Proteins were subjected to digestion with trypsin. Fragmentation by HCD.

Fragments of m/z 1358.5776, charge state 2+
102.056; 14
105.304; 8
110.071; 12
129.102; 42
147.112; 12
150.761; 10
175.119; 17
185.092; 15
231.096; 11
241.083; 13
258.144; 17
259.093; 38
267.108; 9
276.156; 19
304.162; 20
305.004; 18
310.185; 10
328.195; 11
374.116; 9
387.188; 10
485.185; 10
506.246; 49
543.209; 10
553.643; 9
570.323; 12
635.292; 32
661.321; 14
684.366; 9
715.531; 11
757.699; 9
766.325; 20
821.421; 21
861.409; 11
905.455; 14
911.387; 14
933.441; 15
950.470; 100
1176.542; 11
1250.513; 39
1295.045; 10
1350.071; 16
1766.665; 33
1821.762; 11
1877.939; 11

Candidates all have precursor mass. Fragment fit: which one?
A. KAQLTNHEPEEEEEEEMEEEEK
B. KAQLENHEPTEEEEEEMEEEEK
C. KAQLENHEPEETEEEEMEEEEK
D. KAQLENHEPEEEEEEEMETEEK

Choice D, KAQLENHEPEEEEEEEMETEEK. Count the b and y ions that match: 3 for A, 8 for B, 9 for C and 14 for D.

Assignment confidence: 99%
Fragment ions: 147.112 y1 | 276.156 y2 | 506.246 y4 | 635.292 y5 | 766.325 y6 | 1766.665 y14 | 328.195 b3 | 570.323 b5 | 684.366 b6 | 821.421 b7 | 950.470 b8 | 1176.542 b10 | 1821.762 b15 | 911.387 b15++ | 129.102 y1-H2O | 258.144 y2-H2O | 387.188 y3-H2O | 1250.513 y20-NH3++ | 310.185 b3-H2O | 933.441 b8-NH3 | 1350.071 precursor-NH3++ | 231.096 int(ET) | 241.083 int(EE-H2O) | 259.093 int(EE) | 267.108 int(HE) | 485.185 int(EPEE) | 102.056 immonium E | 110.071 immonium H